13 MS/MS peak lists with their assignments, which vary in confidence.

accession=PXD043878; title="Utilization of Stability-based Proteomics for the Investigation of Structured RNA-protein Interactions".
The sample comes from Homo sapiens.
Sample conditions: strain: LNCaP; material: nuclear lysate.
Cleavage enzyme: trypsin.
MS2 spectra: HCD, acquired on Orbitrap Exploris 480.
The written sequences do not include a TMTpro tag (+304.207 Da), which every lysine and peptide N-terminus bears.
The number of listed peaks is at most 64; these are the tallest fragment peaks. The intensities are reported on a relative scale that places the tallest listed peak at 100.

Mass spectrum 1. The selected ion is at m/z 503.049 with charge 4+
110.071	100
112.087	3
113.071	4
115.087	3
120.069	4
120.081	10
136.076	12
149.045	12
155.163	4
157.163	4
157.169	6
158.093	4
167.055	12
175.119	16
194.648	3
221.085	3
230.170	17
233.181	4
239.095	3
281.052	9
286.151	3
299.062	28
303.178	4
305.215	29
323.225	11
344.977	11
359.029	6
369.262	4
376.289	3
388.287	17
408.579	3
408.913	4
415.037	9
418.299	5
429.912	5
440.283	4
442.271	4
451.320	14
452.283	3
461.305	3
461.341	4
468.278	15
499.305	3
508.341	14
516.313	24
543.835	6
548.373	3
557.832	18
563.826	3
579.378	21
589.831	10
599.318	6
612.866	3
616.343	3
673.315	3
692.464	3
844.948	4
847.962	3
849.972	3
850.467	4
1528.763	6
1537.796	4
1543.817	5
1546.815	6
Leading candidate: YMKM[Oxidation]HLAGK as its M+2 isotope (confident)
Modifications: oxidation on M4 | Formula: C72[13C]21H154N16[15N]6O21S2 | Backbone bonds with an ion: 8 of 8 | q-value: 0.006 | Protein match: 28 kDa heat- and acid-stable phosphoprotein (PDAP1, Q13442) | Position in protein: 124-132 | Species: Homo sapiens | Stretches of unproven order: none
Matched peaks: 110.071 imm(H), 136.076 imm(Y), 305.215 tag ion, 440.283 a1, 451.320 y1, 468.278 b1, 508.341 y2, 516.313 b3^2, 579.378 y3, 589.831 b4^2, 599.318 b2, 692.464 y4

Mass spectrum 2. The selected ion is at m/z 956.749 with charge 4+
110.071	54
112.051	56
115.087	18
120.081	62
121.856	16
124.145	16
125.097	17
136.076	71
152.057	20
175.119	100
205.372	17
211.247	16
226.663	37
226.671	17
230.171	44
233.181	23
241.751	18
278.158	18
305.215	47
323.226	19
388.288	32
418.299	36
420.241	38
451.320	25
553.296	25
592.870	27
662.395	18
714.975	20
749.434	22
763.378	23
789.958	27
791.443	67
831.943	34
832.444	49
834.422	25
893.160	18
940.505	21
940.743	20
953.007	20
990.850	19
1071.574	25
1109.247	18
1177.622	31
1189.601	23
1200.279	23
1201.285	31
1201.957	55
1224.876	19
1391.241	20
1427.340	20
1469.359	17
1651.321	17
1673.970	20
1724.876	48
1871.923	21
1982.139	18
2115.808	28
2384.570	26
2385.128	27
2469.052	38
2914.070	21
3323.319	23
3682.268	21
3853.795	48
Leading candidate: DVDEAYM[Oxidation]NKVELESRLEGLTDEINFLR as its M+1 isotope (likely); or DVDEAYM[Oxidation]N[Deamidated]KVELESRLEGLTDEINFLR (unlikely)
The extra dalton could be deamidation or an isotope peak.
Protein match: Keratin, type II cytoskeletal 8 (KRT8, P05787) | Position in protein: 199-225 | Species: Homo sapiens
Matched peaks for the first candidate: 120.081 imm(F), 136.076 imm(Y), 175.119 y1, 305.215 tag ion, 420.241 b1, 662.395 y5, 763.378 b4, 791.443 y6, 831.943 y14^2, 832.444 y14^2+i, 834.422 b5, 940.505 prec-64^4, 953.007 y16^2, 1177.622 y10

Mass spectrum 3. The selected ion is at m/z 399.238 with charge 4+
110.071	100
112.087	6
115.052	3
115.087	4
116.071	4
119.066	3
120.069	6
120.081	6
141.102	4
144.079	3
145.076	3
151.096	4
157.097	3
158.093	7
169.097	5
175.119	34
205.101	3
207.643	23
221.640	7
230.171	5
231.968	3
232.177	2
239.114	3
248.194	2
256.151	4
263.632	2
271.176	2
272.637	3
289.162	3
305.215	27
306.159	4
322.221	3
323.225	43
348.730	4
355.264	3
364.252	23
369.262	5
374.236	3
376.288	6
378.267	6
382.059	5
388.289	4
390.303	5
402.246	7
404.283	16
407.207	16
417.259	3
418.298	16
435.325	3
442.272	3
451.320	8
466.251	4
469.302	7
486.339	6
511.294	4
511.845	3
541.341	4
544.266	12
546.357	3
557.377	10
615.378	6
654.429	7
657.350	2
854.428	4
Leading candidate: none found

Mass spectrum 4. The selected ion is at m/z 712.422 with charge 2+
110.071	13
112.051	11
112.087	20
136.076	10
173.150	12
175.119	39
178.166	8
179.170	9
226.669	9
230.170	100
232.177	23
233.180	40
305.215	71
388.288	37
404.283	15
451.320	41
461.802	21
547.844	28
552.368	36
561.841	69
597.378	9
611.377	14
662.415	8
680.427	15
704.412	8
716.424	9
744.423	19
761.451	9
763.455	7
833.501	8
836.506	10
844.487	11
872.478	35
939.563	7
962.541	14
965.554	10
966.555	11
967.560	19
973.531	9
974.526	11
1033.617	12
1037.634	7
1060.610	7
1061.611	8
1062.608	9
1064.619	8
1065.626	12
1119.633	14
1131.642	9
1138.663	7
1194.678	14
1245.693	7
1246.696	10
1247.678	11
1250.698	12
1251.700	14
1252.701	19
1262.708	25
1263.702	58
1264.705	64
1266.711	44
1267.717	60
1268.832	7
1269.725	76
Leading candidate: GPGVEQTK (likely)
Matched peaks: 305.215 tag ion, 451.320 y1, 552.368 y2, 662.415 y3-18, 680.427 y3, 716.424 a5, 744.423 b5, 844.487 a6, 872.478 b6, 965.554 y6, 966.555 y6+i, 973.531 b7, 974.526 b7+i, 1062.608 y7

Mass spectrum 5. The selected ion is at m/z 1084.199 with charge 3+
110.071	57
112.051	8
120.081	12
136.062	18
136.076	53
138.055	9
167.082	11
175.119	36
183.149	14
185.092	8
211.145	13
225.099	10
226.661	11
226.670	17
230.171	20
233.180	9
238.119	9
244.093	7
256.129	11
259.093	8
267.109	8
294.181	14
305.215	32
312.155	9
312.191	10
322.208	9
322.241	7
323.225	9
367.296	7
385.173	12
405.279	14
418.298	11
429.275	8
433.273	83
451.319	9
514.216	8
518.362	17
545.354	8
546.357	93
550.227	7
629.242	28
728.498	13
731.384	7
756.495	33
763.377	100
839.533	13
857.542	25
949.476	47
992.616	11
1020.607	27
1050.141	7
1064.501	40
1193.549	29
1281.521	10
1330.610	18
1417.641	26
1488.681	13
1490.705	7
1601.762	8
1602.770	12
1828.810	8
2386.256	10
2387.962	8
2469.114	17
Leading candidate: QLPITYPSAEEDLASHEDSVPSAMTTR as its M+1 isotope (confident)
Modifications: only the fixed ones | Formula: C133[13C]7H222N34[15N]2O50S | Backbone bonds with an ion: 14 of 26 | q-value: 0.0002 | Protein match: Polyhomeotic-like protein 3 (PHC3, Q8NDX5) | Position in protein: 855-881 | Species: Homo sapiens | Stretches of unproven order: P3-I4, P7-D12, S19-V20, P21-T26
Matched peaks: 110.071 imm(H), 136.076 imm(Y), 167.082 PS-18 internal, 175.119 y1, 183.149 LP-28 internal, 185.092 PS internal, 211.145 LP internal, 225.099 SH internal, 238.119 PSA-18 internal, 256.129 PSA internal, 259.093 EE internal, 267.109 HE internal, 294.181 PIT-18 internal, 305.215 tag ion, 312.191 PIT internal, 385.173 PSAE internal, 405.279 a1, 433.273 b1, 514.216 PSAEE internal, 518.362 a2, 546.357 b2, 629.242 PSAEED internal, 728.498 a4, 756.495 b4, 763.377 y7, 839.533 b5-18, 857.542 b5, 949.476 y9, 992.616 a6, 1020.607 b6, 1064.501 y10, 1193.549 y11, 1330.610 y12, 1417.641 y13, 1488.681 y14, 1601.762 y15, 1602.770 y15+i, 1828.810 y17-17

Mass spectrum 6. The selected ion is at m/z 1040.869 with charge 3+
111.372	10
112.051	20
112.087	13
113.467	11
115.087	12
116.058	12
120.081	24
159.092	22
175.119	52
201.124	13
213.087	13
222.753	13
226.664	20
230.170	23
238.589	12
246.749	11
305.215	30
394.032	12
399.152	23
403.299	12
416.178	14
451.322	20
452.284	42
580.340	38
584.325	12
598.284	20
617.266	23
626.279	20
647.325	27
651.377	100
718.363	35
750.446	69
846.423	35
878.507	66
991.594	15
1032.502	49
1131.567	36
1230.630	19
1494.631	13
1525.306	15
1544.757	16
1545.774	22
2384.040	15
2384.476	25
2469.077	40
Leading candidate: FQAVQISGLDPN[Deamidated]GEQVVWQASGWAAR as its M+1 isotope (likely); or FQAVQISGLDPNGEQVVWQASGWAAR as its M+2 isotope (unlikely)
The extra dalton could be deamidation or an isotope peak.
Protein match: Peptide deformylase, mitochondrial (PDF, Q9HBH1) | Position in protein: 185-210 | Species: Homo sapiens
Matched peaks for the first candidate: 112.087 imm(R-17), 120.081 imm(F), 159.092 imm(W), 175.119 y1, 201.124 IS internal, 213.087 DP internal, 305.215 tag ion, 399.152 PN[Deamidated]GE internal, 452.284 b1, 580.340 b2, 626.279 PN[Deamidated]GEQV internal, 647.325 y6, 651.377 b3, 718.363 y7, 750.446 b4, 846.423 y8, 878.507 b5, 991.594 b6, 1032.502 y9, 1131.567 y10, 1230.630 y11, 1544.757 y14

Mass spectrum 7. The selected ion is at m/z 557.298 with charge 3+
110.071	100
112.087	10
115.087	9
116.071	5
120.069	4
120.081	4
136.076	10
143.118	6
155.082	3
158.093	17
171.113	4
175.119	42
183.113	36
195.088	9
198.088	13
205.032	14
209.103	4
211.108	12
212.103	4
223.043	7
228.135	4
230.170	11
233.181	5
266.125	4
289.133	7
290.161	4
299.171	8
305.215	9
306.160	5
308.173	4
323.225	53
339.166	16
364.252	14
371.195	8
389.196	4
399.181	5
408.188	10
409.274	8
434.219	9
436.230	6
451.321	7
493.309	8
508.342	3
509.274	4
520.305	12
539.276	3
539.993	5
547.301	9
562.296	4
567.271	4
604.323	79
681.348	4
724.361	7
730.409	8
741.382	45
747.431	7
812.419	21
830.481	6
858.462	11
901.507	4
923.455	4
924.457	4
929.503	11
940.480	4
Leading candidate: Q[Ammonia-loss]VQSQAHGLQMR (unlikely); or QVQ[Ammonia-loss]SQAHGLQMR (unlikely); or QVQSQ[Ammonia-loss]AHGLQMR (unlikely)
The site of the modification is ambiguous.
Matched peaks for the first candidate: 110.071 imm(H), 112.087 imm(R-17), 143.118 GL-28 internal, 158.093 y1-17, 171.113 GL internal, 175.119 y1, 195.088 HG internal, 209.103 AH internal, 228.135 VQ internal, 266.125 AHG internal, 289.133 y2-17, 299.171 GLQ internal, 305.215 tag ion, 306.160 y2, 308.173 HGL internal, 371.195 y6^2, 434.219 y3, 436.230 HGLQ internal, 547.301 y4, 562.296 b8^2, 604.323 y5, 724.361 y6-17, 730.409 b4, 741.382 y6, 812.419 y7, 858.462 b5, 901.507 a6, 923.455 y8-17, 924.457 y8-17+i, 929.503 b6, 940.480 y8

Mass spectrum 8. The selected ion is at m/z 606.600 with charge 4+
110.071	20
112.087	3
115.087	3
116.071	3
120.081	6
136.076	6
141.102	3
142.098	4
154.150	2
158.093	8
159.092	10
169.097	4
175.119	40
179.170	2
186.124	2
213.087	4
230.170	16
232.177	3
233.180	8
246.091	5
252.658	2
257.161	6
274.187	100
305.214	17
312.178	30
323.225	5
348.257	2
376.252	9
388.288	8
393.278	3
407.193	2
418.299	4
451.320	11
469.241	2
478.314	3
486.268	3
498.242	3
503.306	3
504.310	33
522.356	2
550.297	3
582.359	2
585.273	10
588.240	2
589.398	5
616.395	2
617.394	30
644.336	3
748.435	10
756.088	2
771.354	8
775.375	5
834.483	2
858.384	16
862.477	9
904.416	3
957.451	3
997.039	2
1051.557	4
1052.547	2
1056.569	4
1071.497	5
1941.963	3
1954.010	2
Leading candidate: KFAMKEMGTPDVR as its M+1 isotope (confident)
Modifications: only the fixed ones | Formula: C89[13C]21H183N21[15N]6O28S2 | Backbone bonds with an ion: 7 of 12 | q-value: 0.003 | Protein match: Large ribosomal subunit protein eL31 (RPL31, P62899) | Position in protein: 51-63 | Species: Homo sapiens | Stretches of unproven order: K1-A3, M4-K5, G8-T9, P10-D11
Matched peaks: 112.087 imm(R-17), 120.081 imm(F), 158.093 y1-17, 175.119 y1, 257.161 y2-17, 274.187 y2, 305.214 tag ion, 469.241 y4-17, 478.314 b3^2, 486.268 y4, 644.336 y6, 775.375 y7, 904.416 y8

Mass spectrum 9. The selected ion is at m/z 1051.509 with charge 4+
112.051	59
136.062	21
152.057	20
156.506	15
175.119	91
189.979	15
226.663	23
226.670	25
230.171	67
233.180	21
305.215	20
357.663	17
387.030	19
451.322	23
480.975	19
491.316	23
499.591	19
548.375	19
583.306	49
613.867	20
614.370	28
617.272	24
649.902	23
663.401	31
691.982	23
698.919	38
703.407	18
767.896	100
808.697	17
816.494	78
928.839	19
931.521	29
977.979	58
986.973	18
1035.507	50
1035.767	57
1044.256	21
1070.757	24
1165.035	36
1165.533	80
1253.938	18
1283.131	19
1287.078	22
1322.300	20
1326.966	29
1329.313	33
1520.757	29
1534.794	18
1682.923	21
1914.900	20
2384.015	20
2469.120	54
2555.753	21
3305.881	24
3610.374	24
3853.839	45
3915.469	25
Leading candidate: SVSKESVASM[Oxidation]GADSGDDFASDGSSSREDLSSQLLR as its M+1 isotope (probable)
Modifications: oxidation on M10 | Formula: C159[13C]14H283N45[15N]4O69S | Backbone bonds with an ion: 11 of 34 | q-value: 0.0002 | Protein match: Golgin subfamily A member 1 (GOLGA1, Q92805) | Position in protein: 28-62 | Species: Homo sapiens | Stretches of unproven order: S1-V2, S3-S6, S9-D13, S14-D17, F18-D21, G22-E27, S30-L34
Matched peaks: 175.119 y1, 305.215 tag ion, 491.316 b2, 613.867 b6^2, 614.370 b6^2+i, 663.401 b7^2, 698.919 b8^2, 703.407 y6, 767.896 y14^2, 816.494 y7, 931.521 y8, 977.979 y18^2, 1165.035 y22^2, 1165.533 y22^2+i, 1534.794 y14

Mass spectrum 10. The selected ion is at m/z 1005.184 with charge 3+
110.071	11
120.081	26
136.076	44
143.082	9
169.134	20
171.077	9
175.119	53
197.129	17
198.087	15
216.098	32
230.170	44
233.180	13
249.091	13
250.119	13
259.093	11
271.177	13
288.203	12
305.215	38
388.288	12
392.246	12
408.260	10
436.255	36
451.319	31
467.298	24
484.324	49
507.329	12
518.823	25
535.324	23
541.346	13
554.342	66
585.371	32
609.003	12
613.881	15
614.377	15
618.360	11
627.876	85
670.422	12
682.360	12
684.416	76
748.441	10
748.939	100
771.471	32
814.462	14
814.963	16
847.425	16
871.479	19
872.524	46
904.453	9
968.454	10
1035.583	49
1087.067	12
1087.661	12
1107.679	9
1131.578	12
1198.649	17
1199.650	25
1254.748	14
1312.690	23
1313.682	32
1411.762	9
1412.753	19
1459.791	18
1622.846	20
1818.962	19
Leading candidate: MVM[Oxidation]NN[Deamidated]GLNPVYNEESFVFRK (likely); or MVM[Oxidation]N[Deamidated]NGLNPVYNEESFVFRK (unlikely)
Matched peaks for the first candidate: 120.081 imm(F), 136.076 imm(Y), 305.215 tag ion, 408.260 a1, 436.255 b1, 451.319 y1, 507.329 a2, 535.324 b2, 618.360 b3-64, 682.360 b3, 847.425 b5-64, 904.453 b6-64, 968.454 b6, 1087.661 y6, 1131.578 b8-64, 1459.791 y9, 1622.846 y10, 1818.962 y12

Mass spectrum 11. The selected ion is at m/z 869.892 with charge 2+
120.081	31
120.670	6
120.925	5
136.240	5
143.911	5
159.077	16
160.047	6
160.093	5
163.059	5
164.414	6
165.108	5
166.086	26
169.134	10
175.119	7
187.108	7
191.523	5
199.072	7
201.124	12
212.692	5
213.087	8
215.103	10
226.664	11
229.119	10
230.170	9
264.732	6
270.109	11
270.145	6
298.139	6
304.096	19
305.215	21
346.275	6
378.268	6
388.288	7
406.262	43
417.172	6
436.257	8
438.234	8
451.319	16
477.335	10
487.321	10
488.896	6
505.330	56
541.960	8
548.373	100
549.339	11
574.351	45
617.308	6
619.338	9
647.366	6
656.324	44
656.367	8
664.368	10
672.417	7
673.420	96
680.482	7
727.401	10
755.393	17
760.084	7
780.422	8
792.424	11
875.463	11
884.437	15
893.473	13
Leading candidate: TVC[Trioxidation]VEMGDVESAF (probable)
Modifications: trioxidation on C3 | Formula: C66[13C]7H116N14[15N]2O28S2 | Backbone bonds with an ion: 6 of 12 | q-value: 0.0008 | Protein match: 4-trimethylaminobutyraldehyde dehydrogenase (ALDH9A1, P49189) | Position in protein: 482-494 | Species: Homo sapiens | Stretches of unproven order: M6-A12
Matched peaks: 120.081 imm(F), 166.086 y1, 304.096 MGD internal, 305.215 tag ion, 378.268 a1, 406.262 b1, 477.335 a2, 487.321 b2-18, 505.330 b2, 656.324 b3, 727.401 a4, 755.393 b4, 884.437 b5

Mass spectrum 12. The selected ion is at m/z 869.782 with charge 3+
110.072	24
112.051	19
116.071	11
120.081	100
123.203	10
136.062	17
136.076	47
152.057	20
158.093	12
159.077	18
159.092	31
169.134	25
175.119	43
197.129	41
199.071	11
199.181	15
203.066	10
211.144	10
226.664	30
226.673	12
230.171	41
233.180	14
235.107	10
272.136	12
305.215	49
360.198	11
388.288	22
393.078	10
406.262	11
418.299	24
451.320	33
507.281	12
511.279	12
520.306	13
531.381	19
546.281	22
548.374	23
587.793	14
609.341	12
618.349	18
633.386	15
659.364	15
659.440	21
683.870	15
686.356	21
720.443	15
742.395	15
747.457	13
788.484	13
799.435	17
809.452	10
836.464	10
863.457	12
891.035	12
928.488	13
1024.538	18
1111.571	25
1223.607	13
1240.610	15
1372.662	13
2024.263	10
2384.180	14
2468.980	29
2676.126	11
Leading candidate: DRLSASSLTMESFAFLWAGGR as its M+1 isotope (probable)
Modifications: only the fixed ones | Formula: C110[13C]7H181N29[15N]2O34S | Backbone bonds with an ion: 9 of 20 | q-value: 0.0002 | Protein match: Heterogeneous nuclear ribonucleoprotein U (HNRNPU, Q00839) | Position in protein: 304-324 | Species: Homo sapiens | Stretches of unproven order: D1-S7, L8-T9, F13-F15, A18-G20
Matched peaks: 120.081 imm(F), 158.093 y1-17, 159.092 imm(W), 175.119 y1, 272.136 y3-17, 305.215 tag ion, 360.198 y4, 511.279 b7^2, 546.281 y5, 609.341 b9-18^2, 618.349 b9^2, 659.364 y6, 683.870 b10^2, 863.457 prec-18^3, 1024.538 y9, 1111.571 y10, 1240.610 y11

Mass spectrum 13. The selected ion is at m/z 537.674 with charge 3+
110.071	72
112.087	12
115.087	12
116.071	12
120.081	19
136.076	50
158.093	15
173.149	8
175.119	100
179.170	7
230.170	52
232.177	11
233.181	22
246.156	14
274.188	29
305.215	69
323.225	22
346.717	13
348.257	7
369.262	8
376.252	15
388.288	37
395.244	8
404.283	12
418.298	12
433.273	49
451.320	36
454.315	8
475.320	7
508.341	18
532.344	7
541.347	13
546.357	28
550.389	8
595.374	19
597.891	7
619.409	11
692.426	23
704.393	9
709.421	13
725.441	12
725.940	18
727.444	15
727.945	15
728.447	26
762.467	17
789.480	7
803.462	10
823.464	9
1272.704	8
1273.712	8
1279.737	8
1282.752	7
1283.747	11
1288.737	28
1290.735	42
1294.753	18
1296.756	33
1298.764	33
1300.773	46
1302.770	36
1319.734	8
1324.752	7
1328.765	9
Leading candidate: AKVSSLIER (probable)
Modifications: only the fixed ones | Formula: C59[13C]14H129N15[15N]4O20 | Backbone bonds with an ion: 6 of 8 | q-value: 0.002 | Protein match: Protein disulfide-isomerase A5 (PDIA5, Q14554) | Position in protein: 24-32 | Species: Homo sapiens | Stretches of unproven order: I7-E8
Matched peaks: 112.087 imm(R-17), 158.093 y1-17, 175.119 y1, 305.215 tag ion, 348.257 a1, 376.252 b1, 454.315 b3^2, 532.344 b5-18^2, 541.347 b5^2, 597.891 b6^2, 704.393 y6, 803.462 y7